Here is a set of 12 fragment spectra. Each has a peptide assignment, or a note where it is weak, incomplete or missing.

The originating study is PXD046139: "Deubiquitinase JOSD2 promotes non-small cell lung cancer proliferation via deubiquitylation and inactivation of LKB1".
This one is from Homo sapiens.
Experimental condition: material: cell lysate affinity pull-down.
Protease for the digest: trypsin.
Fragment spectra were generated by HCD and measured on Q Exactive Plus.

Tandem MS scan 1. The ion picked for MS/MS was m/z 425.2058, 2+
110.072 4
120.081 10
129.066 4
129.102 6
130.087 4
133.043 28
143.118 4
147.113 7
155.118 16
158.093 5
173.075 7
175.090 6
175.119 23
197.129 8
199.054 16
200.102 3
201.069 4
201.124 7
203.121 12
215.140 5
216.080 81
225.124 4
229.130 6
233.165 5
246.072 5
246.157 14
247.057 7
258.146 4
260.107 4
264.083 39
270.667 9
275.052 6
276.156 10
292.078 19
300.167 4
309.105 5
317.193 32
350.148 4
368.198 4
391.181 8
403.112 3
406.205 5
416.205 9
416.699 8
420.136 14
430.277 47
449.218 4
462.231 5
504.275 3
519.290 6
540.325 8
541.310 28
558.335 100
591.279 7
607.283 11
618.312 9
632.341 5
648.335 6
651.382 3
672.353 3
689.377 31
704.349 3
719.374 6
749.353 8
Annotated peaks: 175.119 y1 +R | 246.157 y2 +A | 317.193 y3 +A | 430.277 y4 +L | 558.335 y5 +Q | 689.377 y6 +M | 292.078 b2 +C[+57.0215]M | 420.136 b3 +Q | 158.093 y1-NH3 | 229.130 y2-NH3 | 300.167 y3-NH3 | 541.310 y5-NH3 | 672.353 y6-NH3 | 403.112 b3-NH3 | 133.043 a1 | 264.083 a2 | 416.205 parent-H2O^2 | 260.107 internal-MQ
Possible sequences: {"C[+57.0215]MQLAAR": "firm, 99%"}
Mods: carbamidomethylation on C1 | Formula: C33H60N12O10S2 | Bond coverage: 6 of 6 | Measured neutral mass: 848.397 Da

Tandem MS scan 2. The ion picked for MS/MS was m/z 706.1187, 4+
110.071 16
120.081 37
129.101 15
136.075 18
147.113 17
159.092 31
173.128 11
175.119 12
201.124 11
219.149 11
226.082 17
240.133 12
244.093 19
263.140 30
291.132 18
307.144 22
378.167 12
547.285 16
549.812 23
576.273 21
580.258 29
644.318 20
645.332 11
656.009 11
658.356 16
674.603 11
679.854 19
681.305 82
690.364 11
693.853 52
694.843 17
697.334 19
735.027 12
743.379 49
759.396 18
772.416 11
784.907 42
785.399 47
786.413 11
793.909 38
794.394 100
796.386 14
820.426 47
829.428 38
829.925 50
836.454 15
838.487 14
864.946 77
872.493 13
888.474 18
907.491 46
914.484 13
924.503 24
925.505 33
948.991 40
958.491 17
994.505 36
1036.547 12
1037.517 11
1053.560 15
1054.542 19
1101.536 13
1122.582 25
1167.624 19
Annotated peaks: no ion series assigned
Possible sequences: unknown
Measured neutral mass: 2820.446 Da

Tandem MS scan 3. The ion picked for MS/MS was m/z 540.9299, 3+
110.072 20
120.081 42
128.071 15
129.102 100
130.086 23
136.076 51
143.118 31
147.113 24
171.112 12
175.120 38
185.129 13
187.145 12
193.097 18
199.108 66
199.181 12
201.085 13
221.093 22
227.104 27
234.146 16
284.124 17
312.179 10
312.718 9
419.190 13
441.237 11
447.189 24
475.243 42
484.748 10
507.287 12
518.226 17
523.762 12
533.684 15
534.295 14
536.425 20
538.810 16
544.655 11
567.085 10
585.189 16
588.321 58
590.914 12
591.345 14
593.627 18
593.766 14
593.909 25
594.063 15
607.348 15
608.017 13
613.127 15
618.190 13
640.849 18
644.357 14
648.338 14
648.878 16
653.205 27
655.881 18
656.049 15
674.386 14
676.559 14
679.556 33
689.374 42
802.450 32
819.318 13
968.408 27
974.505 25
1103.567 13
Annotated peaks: 175.120 y1 +R | 312.179 y2 +H | 475.243 y3 +Y | 588.321 y4 +L | 689.374 y5 +T | 802.450 y6 +L | 974.505 y8 +GD | 1103.567 y9 +E | 227.104 b2 +[+26.0157]-AE | 284.124 b3 +G | 447.189 b4 +Y | 518.226 b5 +A | 819.318 b8 +EGD | 199.108 a2 | 110.072 H immonium | 136.076 Y immonium
Possible sequences: {"[+26.0157]-AEGYAEGDLTLYHR": "good, 90%"}
Mods: an acetaldehyde adduct on the N-terminus | Bond coverage: 11 of 13 | Measured neutral mass: 1619.768 Da

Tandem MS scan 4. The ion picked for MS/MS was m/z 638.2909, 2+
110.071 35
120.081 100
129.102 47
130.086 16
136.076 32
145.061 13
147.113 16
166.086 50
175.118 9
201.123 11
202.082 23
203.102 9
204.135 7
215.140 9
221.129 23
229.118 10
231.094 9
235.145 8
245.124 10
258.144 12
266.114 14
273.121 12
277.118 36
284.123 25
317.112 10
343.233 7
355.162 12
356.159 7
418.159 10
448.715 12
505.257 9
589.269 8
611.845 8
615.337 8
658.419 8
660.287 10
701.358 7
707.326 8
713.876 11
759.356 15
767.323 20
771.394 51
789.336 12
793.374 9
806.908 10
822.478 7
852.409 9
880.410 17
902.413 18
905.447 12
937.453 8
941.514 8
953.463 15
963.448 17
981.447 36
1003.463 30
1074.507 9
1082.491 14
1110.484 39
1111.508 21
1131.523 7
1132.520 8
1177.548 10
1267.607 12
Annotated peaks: 166.086 y1 +F | 660.287 y5 | 789.336 y6 +E | 902.413 y7 +I | 1003.463 y8 +T | 1074.507 y9 +A | 1131.523 y10 +G | 145.061 b2 +SG | 202.082 b3 +G | 273.121 b4 +A | 767.323 b8 | 880.410 b9 +L | 981.447 b10 +T | 1110.484 b11 +E | 277.118 y2-H2O | 356.159 b5-H2O | 963.448 b10-H2O | 245.124 a4 | 852.409 a9 | 953.463 a10 | 215.140 internal-TI | 120.081 F immonium | 1132.520 y10 13C
Possible sequences: {"SGGATIEELTEF plus a sodium ion in place of a proton (+21.982 Da), site not determined": "good, 90%"}
Measured neutral mass: 1274.567 Da

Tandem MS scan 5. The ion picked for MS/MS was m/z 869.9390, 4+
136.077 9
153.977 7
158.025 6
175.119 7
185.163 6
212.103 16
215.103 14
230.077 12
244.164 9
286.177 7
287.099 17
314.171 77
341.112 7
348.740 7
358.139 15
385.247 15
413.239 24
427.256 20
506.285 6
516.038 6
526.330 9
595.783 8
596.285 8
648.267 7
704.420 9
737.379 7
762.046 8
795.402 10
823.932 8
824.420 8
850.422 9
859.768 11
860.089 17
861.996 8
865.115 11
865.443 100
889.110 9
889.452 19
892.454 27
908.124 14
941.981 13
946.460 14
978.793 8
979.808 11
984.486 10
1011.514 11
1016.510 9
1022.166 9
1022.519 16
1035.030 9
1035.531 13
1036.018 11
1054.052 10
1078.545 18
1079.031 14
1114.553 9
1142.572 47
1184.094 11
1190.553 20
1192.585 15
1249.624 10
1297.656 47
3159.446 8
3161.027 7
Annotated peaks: 175.119 y1 +R | 704.420 y6 | 506.285 y8^2 +H[+57.0215]L | 823.932 y14^2 | 892.454 y15^2 +H | 941.981 y16^2 +V | 1035.030 y17^2 +W | 1078.545 y18^2 +S | 1142.572 y20^2 +GA | 762.046 y20^3 | 1297.656 y23^2 +PNV | 865.443 y23^3 | 889.110 y24^3 +A | 908.124 y25^3 +G | 946.460 y26^3 +D | 984.486 y27^3 +N | 1022.166 y28^3 +L | 215.103 b2 +VD | 314.171 b3 +V | 413.239 b4 +V | 526.330 b5 +L | 737.379 b7-H2O | 795.402 b8-NH3 | 286.177 a3 | 385.247 a4 | 212.103 internal-PN | 230.077 internal-ND | 287.099 internal-NDG | 358.139 internal-NDGA | 427.256 internal-DVVL | 136.077 Y immonium | 889.452 y24^3 13C | 1035.531 y17^2 13C
Possible sequences: {"VDVVLNDGAPNVGASWVHDAYSQAH[+57.0215]LTLMALR": "tentative, 50%", "VDVVLNDGAPNVGASWVH[+57.0215]DAYSQAHLTLMALR": "speculative, 15%", "something unlisted": "speculative, 35%"}
Too few site-determining ions to place the modification firmly.
Measured neutral mass: 3475.727 Da

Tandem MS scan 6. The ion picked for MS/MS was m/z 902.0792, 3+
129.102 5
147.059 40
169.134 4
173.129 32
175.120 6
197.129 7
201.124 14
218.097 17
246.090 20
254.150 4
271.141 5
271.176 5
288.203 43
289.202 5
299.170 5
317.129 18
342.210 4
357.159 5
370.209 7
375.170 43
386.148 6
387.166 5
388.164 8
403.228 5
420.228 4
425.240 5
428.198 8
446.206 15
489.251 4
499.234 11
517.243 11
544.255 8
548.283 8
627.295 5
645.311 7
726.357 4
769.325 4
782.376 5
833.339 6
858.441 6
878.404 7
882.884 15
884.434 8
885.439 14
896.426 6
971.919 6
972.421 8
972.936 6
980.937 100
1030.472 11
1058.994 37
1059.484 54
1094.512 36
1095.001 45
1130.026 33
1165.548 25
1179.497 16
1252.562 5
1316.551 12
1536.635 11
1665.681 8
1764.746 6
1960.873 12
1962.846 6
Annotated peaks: no ion series assigned
Possible sequences: none found
Measured neutral mass: 2703.216 Da

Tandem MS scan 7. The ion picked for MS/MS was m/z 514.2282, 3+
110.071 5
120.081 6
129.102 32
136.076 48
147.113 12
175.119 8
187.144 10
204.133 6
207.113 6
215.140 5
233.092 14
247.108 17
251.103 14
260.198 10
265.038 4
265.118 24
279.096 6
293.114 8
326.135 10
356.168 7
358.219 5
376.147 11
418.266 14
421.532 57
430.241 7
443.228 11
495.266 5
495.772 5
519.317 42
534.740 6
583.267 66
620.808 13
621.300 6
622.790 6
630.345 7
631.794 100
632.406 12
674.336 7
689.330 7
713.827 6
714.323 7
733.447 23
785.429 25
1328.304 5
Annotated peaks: 175.119 y1 +R | 430.241 y4 +PSA | 689.330 y7 +GAM | 534.740 y10^2 +LE[+21.9819]D | 583.267 y11^2 +P | 631.794 y12^2 +P | 421.532 y12^3 | 279.096 b2 +YD | 376.147 b3 +P | 207.113 y4-NH3^2 | 622.790 y12-H2O^2 | 251.103 a2 | 265.118 internal-LE[+21.9819] | 136.076 Y immonium
Possible sequences: {"YDPPLEDGAMPSAR + a sodium ion in place of a proton (+21.982 Da) (site open)": "tentative, 40%", "something unlisted": "tentative, 60%"}
Measured neutral mass: 1539.663 Da

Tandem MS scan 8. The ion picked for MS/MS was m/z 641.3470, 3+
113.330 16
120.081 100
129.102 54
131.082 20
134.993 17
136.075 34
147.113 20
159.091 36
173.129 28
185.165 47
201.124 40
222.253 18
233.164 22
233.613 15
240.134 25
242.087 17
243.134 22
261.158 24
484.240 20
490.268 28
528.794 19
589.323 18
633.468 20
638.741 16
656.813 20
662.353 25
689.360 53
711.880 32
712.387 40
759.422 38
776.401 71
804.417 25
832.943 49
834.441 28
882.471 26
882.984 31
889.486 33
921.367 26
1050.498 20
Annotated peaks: 147.113 y1 +K | 261.158 y3 +GG | 131.082 y3^2 | 490.268 y5 +TQ | 589.323 y6 +V | 759.422 y8 +GL | 662.353 y13^2 | 711.880 y14^2 +V | 776.401 y15^2 +E | 832.943 y16^2 +I | 882.471 y17^2 +V | 1050.498 b10 | 129.102 y1-H2O | 240.134 b3-H2O | 712.387 y14^2 13C
Possible sequences: {"GTVIEVNVSELGLVTQGGK + a sodium ion in place of a proton (+21.982 Da) (site open)": "good, 90%"}
Measured neutral mass: 1921.019 Da

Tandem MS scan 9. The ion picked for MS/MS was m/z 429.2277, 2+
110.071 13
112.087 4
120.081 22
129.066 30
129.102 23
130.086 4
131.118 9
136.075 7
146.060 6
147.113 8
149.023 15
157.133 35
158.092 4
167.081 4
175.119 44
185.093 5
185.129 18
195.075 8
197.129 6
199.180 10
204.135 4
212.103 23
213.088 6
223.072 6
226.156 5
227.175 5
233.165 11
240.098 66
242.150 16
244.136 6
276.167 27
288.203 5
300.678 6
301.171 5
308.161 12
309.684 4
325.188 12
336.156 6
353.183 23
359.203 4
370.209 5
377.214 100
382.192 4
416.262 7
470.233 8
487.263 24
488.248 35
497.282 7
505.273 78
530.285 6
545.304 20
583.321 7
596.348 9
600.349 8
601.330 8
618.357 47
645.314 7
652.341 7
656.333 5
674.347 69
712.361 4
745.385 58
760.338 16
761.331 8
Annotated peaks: 175.119 y1 +R | 276.167 y2 +T | 377.214 y3 +T | 505.273 y4 +Q | 618.357 y5 +L | 309.684 y5^2 | 240.098 b2 +QQ[-17.0265] | 353.183 b3 +L | 158.092 y1-NH3 | 359.203 y3-H2O | 487.263 y4-H2O | 488.248 y4-NH3 | 244.136 y4-H2O^2 | 600.349 y5-H2O | 601.330 y5-NH3 | 300.678 y5-H2O^2 | 301.171 y5-NH3^2 | 712.361 y6-NH3 | 223.072 b2-NH3 | 336.156 b3-NH3 | 212.103 a2 | 325.188 a3 | 242.150 internal-LQ | 112.087 R-NH3 immonium
Possible sequences: {"QQ[-17.0265]LQTTR": "fair, 75%", "something unlisted": "speculative, 25%"}
Measured neutral mass: 856.441 Da

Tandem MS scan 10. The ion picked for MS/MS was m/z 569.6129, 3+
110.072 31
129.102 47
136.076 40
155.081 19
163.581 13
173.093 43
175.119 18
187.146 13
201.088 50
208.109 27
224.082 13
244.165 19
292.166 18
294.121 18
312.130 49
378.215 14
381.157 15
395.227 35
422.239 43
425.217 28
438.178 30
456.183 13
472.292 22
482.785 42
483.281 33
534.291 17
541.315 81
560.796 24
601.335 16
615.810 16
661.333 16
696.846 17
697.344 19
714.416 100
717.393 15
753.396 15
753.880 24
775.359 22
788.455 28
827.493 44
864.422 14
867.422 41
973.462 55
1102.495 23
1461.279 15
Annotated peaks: 175.119 y1 +R | 775.359 y6 | 973.462 y8 +PT | 1102.495 y9 +E | 615.810 y10^2 +K | 697.344 y11^2 +Y | 753.880 y12^2 +L | 201.088 b2 +AE | 173.093 a2 | 534.291 internal-ELYK | 136.076 Y immonium
Possible sequences: {"AELYKEPTNEELN[+0.9840]R": "tentative, 60%", "AELYKEPTN[+0.9840]EELNR": "speculative, 35%"}
Too few site-determining ions to place the modification firmly.
Measured neutral mass: 1705.817 Da

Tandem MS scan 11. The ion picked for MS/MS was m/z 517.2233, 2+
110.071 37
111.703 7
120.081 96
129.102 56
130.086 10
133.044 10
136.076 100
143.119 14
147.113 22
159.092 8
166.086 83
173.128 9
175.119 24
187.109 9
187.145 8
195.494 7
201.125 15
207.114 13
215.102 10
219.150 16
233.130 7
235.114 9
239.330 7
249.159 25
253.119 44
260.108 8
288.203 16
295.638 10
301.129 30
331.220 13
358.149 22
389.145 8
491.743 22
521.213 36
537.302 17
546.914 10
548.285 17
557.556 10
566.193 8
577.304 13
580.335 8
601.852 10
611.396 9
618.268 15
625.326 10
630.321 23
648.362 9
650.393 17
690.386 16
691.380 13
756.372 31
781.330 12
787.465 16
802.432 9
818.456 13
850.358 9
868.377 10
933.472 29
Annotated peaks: 166.086 y1 +F | 253.119 y2 +S | 301.129 b2 +YH | 358.149 b3 +G | 521.213 b4 +Y | 618.268 b5 +P | 781.330 b6 +Y | 850.358 b7-H2O | 110.071 H immonium | 120.081 F immonium | 136.076 Y immonium
Possible sequences: {"YHGYPYSF": "firm, 99%"}
Mods: none | Formula: C52H60N10O13 | Bond coverage: 6 of 7 | Measured neutral mass: 1032.432 Da

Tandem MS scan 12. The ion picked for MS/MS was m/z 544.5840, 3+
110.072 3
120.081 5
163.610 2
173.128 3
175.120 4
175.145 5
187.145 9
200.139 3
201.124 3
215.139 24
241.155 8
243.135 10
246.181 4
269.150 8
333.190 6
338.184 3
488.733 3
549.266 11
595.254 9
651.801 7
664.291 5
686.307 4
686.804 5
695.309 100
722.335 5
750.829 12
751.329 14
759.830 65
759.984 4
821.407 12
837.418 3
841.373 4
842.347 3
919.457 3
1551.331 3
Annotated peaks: no ion series assigned
Possible sequences: no peptide assigned
Measured neutral mass: 1630.730 Da